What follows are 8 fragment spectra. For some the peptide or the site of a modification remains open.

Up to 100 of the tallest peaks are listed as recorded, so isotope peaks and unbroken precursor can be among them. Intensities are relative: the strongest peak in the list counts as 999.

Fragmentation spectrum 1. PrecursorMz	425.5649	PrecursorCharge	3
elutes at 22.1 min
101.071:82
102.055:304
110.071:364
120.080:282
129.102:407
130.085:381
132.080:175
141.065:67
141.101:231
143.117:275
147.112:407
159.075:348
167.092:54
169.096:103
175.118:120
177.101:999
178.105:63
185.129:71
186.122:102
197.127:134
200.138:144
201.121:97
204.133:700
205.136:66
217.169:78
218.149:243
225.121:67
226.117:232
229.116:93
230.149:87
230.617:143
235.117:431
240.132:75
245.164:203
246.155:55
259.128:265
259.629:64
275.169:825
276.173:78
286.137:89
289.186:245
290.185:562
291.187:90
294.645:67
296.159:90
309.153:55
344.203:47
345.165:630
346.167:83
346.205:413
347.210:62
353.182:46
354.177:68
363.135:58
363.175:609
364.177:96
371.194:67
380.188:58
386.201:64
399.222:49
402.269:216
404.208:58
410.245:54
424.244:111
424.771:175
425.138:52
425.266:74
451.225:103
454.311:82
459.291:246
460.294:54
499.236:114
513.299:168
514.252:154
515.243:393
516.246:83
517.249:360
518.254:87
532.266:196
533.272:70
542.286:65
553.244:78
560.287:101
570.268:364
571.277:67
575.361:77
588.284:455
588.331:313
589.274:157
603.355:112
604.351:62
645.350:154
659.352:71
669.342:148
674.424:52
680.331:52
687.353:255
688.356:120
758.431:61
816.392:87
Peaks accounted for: no assignments
Interpretation: none found

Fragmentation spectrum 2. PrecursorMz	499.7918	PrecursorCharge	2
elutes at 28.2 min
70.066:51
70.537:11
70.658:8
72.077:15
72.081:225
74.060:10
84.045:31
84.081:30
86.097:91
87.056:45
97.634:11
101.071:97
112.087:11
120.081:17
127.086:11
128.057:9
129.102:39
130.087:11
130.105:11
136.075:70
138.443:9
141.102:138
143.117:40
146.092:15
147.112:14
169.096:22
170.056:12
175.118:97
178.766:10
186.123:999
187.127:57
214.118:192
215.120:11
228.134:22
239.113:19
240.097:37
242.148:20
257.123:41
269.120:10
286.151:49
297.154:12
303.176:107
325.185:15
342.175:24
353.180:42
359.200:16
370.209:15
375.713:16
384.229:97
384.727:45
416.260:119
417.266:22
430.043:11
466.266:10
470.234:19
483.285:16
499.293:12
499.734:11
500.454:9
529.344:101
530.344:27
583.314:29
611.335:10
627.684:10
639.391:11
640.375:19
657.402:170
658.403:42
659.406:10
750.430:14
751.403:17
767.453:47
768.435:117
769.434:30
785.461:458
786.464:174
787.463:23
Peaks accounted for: 186.123 a2, 785.461 y6, 72.081 imm. V, 214.118 b2, 786.464 y6 isotope, 657.402 y5, 416.260 y3, 768.435 y6-NH3, 303.176 y2, 529.344 y4, 175.118 y1, 101.071 imm. Q, 86.097 imm. L/I, 187.127 a2 isotope, 286.151 y2-NH3, 87.056 a1, 658.403 y5 isotope, 257.123 int QQ, 84.045 imm. Q-NH3, 769.434 y6-NH3 isotope, 583.314 b5, 530.344 y4 isotope, 342.175 b3, 787.463 y6 2nd isotope, 417.266 y3 isotope, 228.134 int VQ, 242.148 int QL, 640.375 y5-NH3, 470.234 b4, 370.209 int QQL, 215.120 b2 isotope, 112.087 imm. R-NH3, 659.406 y5 2nd isotope
Interpretation: (cam)-GVQQLIQR 0.70

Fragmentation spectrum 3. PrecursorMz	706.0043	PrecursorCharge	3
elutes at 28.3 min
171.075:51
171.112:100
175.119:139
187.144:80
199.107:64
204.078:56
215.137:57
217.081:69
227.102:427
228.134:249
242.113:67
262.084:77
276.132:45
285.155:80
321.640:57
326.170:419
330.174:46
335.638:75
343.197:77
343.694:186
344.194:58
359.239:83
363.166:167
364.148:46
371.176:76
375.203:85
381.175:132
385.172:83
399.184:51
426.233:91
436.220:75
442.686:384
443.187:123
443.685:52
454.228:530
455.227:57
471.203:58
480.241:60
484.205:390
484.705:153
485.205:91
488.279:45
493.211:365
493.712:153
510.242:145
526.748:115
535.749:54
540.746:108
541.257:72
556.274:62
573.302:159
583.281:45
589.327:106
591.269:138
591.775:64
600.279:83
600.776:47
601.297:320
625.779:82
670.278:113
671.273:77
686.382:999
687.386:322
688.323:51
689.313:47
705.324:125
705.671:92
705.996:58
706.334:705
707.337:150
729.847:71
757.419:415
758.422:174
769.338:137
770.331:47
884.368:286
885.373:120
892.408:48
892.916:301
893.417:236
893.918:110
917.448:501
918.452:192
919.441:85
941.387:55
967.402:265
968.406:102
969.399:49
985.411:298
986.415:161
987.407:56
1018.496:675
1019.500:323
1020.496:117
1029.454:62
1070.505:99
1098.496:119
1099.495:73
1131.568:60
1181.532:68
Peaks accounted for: 686.382 y6, 1018.496 y9, 917.448 y8, 757.419 y7, 484.205 b8-H2O^2, 442.686 b7^2, 493.211 b8^2, 1019.500 y9 isotope, 687.386 y6 isotope, 985.411 b8, 884.368 b7, 967.402 b8-H2O, 918.452 y8 isotope, 343.694 y6^2, 758.422 y7 isotope, 986.415 b8 isotope, 493.712 b8^2 isotope, 484.705 b8-H2O^2 isotope, 510.242 b4, 175.119 y1, 591.269 b10-H2O^2, 769.338 b6, 443.187 b7^2 isotope, 885.373 b7 isotope, 1098.496 b9, 1020.496 y9 2nd isotope, 670.278 b5, 540.746 b9-H2O^2, 589.327 y5, 968.406 b8-H2O isotope, 171.112 int PT-CO, 1070.505 a9, 485.205 b8-H2O^2 2nd isotope, 600.279 b10^2, 359.239 y3, 385.172 b6^2, 187.144 int TI-CO, 262.084 int TC(cam), 335.638 b5^2, 1099.495 b9 isotope, 217.081 int TD, 1181.532 b10-H2O, 199.107 int PT, 591.775 b10-H2O^2 isotope, 1131.568 y10, 344.194 y6^2 isotope, 705.996 parent^3, 215.137 int TI, 443.685 b7^2 2nd isotope, 399.184 int APTE, 600.776 b10^2 isotope, 488.279 y4
Interpretation: RHTDC(cam)VDTITC(cam)APTEAIR 0.99
Formula: C85H142N28O31S2
Mass error: +3.5 ppm
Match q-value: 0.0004
Protein match: Palmitoleoyl-protein carboxylesterase NOTUM (NOTUM, Q6P988)
Species: Homo sapiens

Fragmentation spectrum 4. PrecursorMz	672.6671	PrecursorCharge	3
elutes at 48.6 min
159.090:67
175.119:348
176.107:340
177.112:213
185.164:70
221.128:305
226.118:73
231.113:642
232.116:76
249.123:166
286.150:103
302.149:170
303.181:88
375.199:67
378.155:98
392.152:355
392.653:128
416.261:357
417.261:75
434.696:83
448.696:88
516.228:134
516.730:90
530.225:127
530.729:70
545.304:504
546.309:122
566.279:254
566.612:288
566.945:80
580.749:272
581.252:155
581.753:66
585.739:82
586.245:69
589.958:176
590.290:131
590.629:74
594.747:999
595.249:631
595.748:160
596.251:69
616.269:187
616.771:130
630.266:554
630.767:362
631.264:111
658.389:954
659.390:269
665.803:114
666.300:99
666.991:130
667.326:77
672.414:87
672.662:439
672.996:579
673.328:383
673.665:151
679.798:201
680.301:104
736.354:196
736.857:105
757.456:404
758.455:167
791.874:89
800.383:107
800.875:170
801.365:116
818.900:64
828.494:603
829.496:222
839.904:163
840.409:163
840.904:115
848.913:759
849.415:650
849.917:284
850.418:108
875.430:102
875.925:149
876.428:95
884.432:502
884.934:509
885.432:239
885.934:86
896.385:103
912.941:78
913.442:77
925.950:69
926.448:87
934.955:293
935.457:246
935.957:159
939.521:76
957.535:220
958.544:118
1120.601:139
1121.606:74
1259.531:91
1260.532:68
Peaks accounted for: 658.389 y5, 848.913 y14^2, 849.415 y14^2 isotope, 231.113 b2-H2O, 828.494 y7, 672.996 parent^3 isotope, 884.934 y15^2 isotope, 545.304 y4, 884.432 y15^2, 672.662 parent^3, 757.456 y6, 673.328 parent^3 2nd isotope, 416.261 y3, 175.119 y1, 221.128 a2, 934.955 y16^2, 566.612 y14^3 isotope, 849.917 y14^2 2nd isotope, 659.390 y5 isotope, 566.279 y14^3, 935.457 y16^2 isotope, 885.432 y15^2 2nd isotope, 829.496 y7 isotope, 957.535 y8, 736.354 y12^2, 589.958 y15^3, 302.149 b3-H2O, 758.455 y6 isotope, 249.123 b2, 839.904 y14-H2O^2, 840.409 y14-H2O^2 isotope, 935.957 y16^2 2nd isotope, 673.665 parent^3 3rd isotope, 875.925 y15-NH3^2, 1120.601 y9, 590.290 y15^3 isotope, 666.991 parent-NH3^3, 546.309 y4 isotope, 958.544 y8 isotope, 840.904 y14-H2O^2 2nd isotope, 850.418 y14^2 3rd isotope, 800.383 y13^2, 736.857 y12^2 isotope, 896.385 b8, 286.150 y2-NH3, 875.430 y15-H2O^2, 876.428 y15-NH3^2 isotope, 1259.531 b11, 791.874 y13-NH3^2, 303.181 y2, 926.448 y16-NH3^2, 885.934 y15^2 3rd isotope, 566.945 y14^3 2nd isotope, 667.326 parent-NH3^3 isotope, 939.521 y8-H2O, 232.116 b2-H2O isotope, 417.261 y3 isotope, 590.629 y15^3 2nd isotope, 1121.606 y9 isotope, 226.118 int PQ, 925.950 y16-H2O^2, 1260.532 b11 isotope
Interpretation: FTAPQAELYEAVLEIQR with a potassium ion in place of a proton (+37.956 Da) (unlocalised) 0.90
Protein match: Xaa-Pro aminopeptidase 3 (XPNPEP3, Q9NQH7)
Species: Homo sapiens

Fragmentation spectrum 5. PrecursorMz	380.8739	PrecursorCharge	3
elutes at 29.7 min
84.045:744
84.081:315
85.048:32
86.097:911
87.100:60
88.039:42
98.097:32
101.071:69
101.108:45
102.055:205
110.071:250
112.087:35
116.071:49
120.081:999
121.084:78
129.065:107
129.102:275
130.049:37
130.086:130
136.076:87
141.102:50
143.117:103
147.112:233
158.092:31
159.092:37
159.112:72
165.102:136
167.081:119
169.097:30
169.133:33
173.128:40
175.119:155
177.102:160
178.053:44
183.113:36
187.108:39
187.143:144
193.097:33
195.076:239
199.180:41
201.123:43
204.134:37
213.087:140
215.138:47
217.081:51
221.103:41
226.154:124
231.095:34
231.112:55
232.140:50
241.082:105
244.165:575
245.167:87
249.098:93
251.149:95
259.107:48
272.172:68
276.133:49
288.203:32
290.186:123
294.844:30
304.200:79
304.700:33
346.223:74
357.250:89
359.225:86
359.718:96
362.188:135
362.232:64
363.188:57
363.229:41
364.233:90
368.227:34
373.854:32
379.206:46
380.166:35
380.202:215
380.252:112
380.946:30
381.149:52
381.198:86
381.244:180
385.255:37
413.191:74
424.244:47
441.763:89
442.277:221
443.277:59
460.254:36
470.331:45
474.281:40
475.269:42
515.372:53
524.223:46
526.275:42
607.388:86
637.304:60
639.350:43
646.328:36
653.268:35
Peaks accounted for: 120.081 imm. F, 86.097 imm. L/I, 84.045 imm. E-H2O, 244.165 y2, 84.081 imm. K-NH3, 129.102 y1-H2O, 110.071 imm. H, 147.112 y1, 102.055 a1, 130.086 y1-NH3, 226.154 y2-H2O, 241.082 b2-H2O, 359.718 y6-NH3^2, 364.233 int HLL, 441.763 y7^2, 357.250 y3, 245.167 y2 isotope, 607.388 y5, 304.200 y5^2, 121.084 imm. F isotope, 413.191 int FQH, 101.071 imm. Q, 87.100 imm. L/I isotope, 379.206 int QHL, 470.331 y4, 101.108 imm. K, 526.275 int FQHL, 653.268 b5-H2O, 231.095 a2, 368.227 y6^2, 304.700 y5^2 isotope, 85.048 imm. E-H2O isotope, 294.844 y7^3
Interpretation: EEFQHLLPK 0.99
Formula: C53H81N13O15
Mass error: +2.1 ppm
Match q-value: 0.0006
Protein match: Xaa-Pro aminopeptidase 3 (XPNPEP3, Q9NQH7)
Species: Homo sapiens

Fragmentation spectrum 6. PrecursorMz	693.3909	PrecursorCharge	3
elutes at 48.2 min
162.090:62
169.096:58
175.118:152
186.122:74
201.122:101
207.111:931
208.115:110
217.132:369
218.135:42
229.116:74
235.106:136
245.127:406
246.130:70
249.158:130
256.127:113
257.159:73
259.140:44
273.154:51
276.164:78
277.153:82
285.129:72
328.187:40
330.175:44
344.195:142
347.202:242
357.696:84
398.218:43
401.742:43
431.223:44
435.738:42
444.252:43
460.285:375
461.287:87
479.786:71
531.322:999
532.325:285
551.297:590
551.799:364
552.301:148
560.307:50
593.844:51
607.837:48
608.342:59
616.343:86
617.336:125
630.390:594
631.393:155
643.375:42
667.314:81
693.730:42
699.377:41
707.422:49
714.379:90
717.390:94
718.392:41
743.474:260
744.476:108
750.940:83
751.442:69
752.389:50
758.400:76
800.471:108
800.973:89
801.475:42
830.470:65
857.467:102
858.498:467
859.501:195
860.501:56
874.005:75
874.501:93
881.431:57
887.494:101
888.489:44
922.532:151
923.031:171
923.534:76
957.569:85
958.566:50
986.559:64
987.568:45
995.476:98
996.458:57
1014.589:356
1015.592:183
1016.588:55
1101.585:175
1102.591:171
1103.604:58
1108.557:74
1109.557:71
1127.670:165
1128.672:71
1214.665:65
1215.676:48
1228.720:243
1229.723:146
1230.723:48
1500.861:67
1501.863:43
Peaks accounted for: 531.322 y5, 207.111 a2, 630.390 y6, 858.498 y8, 245.127 int FP, 460.285 y4, 217.132 int FP-CO, 1014.589 y10, 532.325 y5 isotope, 743.474 y7, 1228.720 y12, 347.202 y3, 859.501 y8 isotope, 1015.592 y10 isotope, 923.031 y17^2 isotope, 1127.670 y11, 631.393 y6 isotope, 175.118 y1, 922.532 y17^2, 1229.723 y12 isotope, 344.195 int PFV, 235.106 b2, 208.115 a2 isotope, 800.471 y15^2, 744.476 y7 isotope, 201.122 int DL-CO, 717.390 int PFVSK(cam)T, 874.501 y16^2 isotope, 800.973 y15^2 isotope, 461.287 y4 isotope, 616.343 int PFVSK(cam), 957.569 y9, 750.940 y14^2, 276.164 y2, 923.534 y17^2 2nd isotope, 874.005 y16^2, 229.116 int DL, 257.159 y5-H2O^2, 1128.672 y11 isotope, 246.130 int FP isotope, 751.442 y14^2 isotope, 1500.861 y14, 860.501 y8 2nd isotope, 1016.588 y10 2nd isotope, 273.154 int SK(cam), 958.566 y9 isotope, 707.422 y13^2, 1230.723 y12 2nd isotope, 259.140 y2-NH3, 431.223 int PFVS, 330.175 y3-NH3, 1501.863 y14 isotope, 801.475 y15^2 2nd isotope, 218.135 int FP-CO isotope, 718.392 int PFVSK(cam)T isotope, 328.187 int VDL
Interpretation: SFPFVSK(cam)TLGVDLVALATR 0.75

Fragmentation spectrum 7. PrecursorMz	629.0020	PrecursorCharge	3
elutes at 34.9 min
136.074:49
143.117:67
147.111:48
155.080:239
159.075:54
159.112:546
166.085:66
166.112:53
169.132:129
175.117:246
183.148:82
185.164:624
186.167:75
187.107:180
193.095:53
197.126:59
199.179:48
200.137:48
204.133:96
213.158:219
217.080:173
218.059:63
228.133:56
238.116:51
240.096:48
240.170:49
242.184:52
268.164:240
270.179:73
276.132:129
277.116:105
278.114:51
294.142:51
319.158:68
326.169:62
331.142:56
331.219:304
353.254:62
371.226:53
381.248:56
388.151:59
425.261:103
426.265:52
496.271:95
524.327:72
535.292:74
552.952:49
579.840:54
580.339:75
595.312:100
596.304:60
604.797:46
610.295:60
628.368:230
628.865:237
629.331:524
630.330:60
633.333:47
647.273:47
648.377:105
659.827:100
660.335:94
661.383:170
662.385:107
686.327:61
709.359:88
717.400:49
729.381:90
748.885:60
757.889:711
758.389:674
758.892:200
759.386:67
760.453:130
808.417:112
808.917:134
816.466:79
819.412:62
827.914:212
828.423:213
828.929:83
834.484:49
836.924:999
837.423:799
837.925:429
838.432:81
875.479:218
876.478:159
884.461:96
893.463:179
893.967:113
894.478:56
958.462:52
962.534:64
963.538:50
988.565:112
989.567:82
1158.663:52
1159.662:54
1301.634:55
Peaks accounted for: 836.924 y14^2, 837.423 y14^2 isotope, 757.889 y12^2, 758.389 y12^2 isotope, 185.164 a2, 837.925 y14^2 2nd isotope, 331.219 y2, 175.117 y1, 213.158 b2, 828.423 y14-H2O^2 isotope, 827.914 y14-H2O^2, 758.892 y12^2 2nd isotope, 893.463 y15^2, 808.917 y13^2 isotope, 169.132 int PV-CO, 893.967 y15^2 isotope, 808.417 y13^2, 659.827 y10^2, 595.312 y9^2, 884.461 y15-H2O^2, 709.359 y11^2, 828.929 y14-H2O^2 2nd isotope, 838.432 y14^2 3rd isotope, 186.167 a2 isotope, 270.179 b3, 326.169 int PVE, 748.885 y12-H2O^2, 197.126 int PV, 1301.634 y10-NH3, 159.075 int GT, 371.226 b4, 166.112 y2^2, 958.462 y7-NH3, 242.184 a3
Interpretation: VLGTPVETIELTE(cam)DRR 0.35; or VLGTPVETIELTED(cam)RR 0.30; or VLGTPVETIE(cam)LTEDRR 0.05

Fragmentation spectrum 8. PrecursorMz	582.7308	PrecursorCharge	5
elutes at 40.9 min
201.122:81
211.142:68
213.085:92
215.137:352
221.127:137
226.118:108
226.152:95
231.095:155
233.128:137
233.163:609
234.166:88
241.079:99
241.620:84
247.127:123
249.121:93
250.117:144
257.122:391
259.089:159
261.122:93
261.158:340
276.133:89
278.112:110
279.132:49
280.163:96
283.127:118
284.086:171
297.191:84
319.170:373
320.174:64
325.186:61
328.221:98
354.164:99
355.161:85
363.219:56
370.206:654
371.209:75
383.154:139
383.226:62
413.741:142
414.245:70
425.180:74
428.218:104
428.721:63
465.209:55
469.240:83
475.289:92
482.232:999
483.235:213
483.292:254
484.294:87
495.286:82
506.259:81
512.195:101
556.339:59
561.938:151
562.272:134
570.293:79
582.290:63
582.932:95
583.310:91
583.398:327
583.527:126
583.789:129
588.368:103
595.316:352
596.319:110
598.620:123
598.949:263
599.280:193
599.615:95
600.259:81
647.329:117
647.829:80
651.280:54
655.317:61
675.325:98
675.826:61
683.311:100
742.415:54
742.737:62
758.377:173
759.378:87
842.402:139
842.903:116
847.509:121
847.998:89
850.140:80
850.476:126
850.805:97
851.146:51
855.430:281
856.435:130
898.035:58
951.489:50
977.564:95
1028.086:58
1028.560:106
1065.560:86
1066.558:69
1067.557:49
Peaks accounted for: 482.232 y4, 233.163 a2, 319.170 y3, 595.316 y5, 261.158 b2, 855.430 y7, 483.292 int EKPK, 483.235 y4 isotope, 758.377 y6, 856.435 y7 isotope, 850.476 y21^3 isotope, 596.319 y5 isotope, 428.218 y7^2, 850.805 y21^3 2nd isotope, 234.166 a2 isotope, 484.294 int EKPK isotope, 759.378 y6 isotope, 1065.560 y9, 241.620 y4^2, 850.140 y21^3, 1066.558 y9 isotope, 320.174 y3 isotope, 428.721 y7^2 isotope, 465.209 y4-NH3, 851.146 y21^3 3rd isotope, 951.489 y8-NH3, 1067.557 y9 2nd isotope
Interpretation: IFTPLLH(cam)QIELEKPKPIPYIYGSR 0.15; or IFTPLLHQIELEKPK(cam)PIPYIYGSR 0.05; or IFTPLLHQIELEK(cam)PKPIPYIYGSR 0.05; or IFTPLLHQIE(cam)LEKPKPIPYIYGSR 0.05

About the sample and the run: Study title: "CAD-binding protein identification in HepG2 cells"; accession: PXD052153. This sample is of Homo sapiens origin. Anti-FLAG M2 agarose pull-down of FLAG-CAD from HepG2 cells, washed in ammonium bicarbonate, on-bead DTT/IAA reduction-alkylation and trypsin digestion, C18 cleanup; LC-MS/MS on Q Exactive. Conditions of this sample: strain: HepG2; material: cell lysate; genotype: stable expression of FLAG-tagged CAD; treatment: pull-down with bait FLAG-CAD; extract: anti-FLAG M2 affinity purification, on-bead tryptic digest. The peptides come from proteins digested with trypsin. Instrument: Q Exactive, HCD.